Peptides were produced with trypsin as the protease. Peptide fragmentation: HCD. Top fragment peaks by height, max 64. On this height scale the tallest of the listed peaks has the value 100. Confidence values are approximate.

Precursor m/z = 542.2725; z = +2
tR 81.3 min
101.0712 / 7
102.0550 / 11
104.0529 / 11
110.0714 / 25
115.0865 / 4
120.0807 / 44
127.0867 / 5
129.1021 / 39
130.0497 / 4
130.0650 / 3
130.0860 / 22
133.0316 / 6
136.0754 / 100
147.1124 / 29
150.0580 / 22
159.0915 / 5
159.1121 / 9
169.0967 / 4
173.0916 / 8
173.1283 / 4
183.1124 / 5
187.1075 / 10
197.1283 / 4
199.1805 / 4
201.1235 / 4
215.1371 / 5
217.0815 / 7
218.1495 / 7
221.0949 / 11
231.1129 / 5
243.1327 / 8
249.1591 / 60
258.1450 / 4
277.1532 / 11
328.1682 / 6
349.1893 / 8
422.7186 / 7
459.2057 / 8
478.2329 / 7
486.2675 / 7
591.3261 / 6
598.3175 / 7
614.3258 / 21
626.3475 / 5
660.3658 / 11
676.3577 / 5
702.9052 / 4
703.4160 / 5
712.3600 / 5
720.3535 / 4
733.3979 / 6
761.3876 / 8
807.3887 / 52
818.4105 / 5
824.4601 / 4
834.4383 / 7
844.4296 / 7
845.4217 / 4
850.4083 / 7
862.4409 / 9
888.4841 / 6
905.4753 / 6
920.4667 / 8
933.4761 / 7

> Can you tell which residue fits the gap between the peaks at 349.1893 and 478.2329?
gap=129.0436; residue=glutamate (E); residue mass=129.0426

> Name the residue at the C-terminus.
Lysine [K].

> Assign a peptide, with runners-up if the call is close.
YLSEIEMAK
Est. probability: 99%

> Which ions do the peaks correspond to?
Imm-Y at 136.0754; a2 at 249.1591; y7 at 807.3887; y1-H2O at 129.1021; y1 at 147.1124; y1-NH3 at 130.0860; Imm-M at 104.0529; Imm-E at 102.0550; b2 at 277.1532; y3 at 349.1893; y8 at 920.4667; int(EI) at 243.1327; int(SEIE) at 459.2057; y2 at 218.1495; int(SE) at 217.0815; y4 at 478.2329; int(EI-CO) at 215.1371; y2-NH3 at 201.1235; y6 at 720.3535

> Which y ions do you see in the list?
y1, y2, y3, y4, y6, y7 and y8.